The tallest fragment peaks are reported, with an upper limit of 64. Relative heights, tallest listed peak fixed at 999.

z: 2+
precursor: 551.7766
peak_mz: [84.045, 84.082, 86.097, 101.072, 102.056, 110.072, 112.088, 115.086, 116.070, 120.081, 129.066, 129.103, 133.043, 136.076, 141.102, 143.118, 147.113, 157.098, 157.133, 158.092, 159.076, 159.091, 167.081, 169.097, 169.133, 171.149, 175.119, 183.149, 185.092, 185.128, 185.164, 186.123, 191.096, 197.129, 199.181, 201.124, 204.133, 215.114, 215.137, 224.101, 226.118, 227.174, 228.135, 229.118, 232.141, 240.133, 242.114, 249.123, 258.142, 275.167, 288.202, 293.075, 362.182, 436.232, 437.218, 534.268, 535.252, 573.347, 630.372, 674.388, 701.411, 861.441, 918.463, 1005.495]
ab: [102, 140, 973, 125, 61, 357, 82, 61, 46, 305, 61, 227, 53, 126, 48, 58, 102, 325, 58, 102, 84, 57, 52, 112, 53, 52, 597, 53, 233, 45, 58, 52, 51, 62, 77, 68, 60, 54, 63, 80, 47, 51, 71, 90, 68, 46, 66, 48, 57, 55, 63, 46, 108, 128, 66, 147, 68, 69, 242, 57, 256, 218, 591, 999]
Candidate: PSGC[+57.0215]AGWLVR, confident, 99%
Formula: C48H75N15O13S
Calculated monoisotopic mass: 1101.5389 Da
Mass error: -0.3 ppm
Explained intensity: 57%
Backbone bonds with an ion: 7 of 9
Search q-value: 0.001
Source protein: Mycothiol-dependent maleylpyruvate isomerase metal-binding domain-containing protein (SRIMR7_37675, A0ABY3ZCN6)
Protein positions: 26-35
Order not fixed by the main ion series: W7-V9
Labelled peaks: 86.10 (L/I immonium); 101.07 (int AG-CO); 112.09 (R-NH3 immonium); 129.07 (int AG); 133.04 (C(cam) immonium); 157.10 (a2); 158.09 (y1-NH3); 159.09 (W immonium); 167.08 (b2-H2O); 175.12 (y1); 185.09 (b2); 224.10 (b3-H2O); 242.11 (b3); 573.35 (y4); 630.37 (y5); 701.41 (y6); 861.44 (y7); 918.46 (y8); 1005.50 (y9)

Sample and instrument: Taxonomy: Streptomyces rimosus subsp. rimosus. Experimental condition: material: cells. Digestion: trypsin. Measured on Q Exactive HF. Charge deconvolution was applied to those fragments whose charge was readable.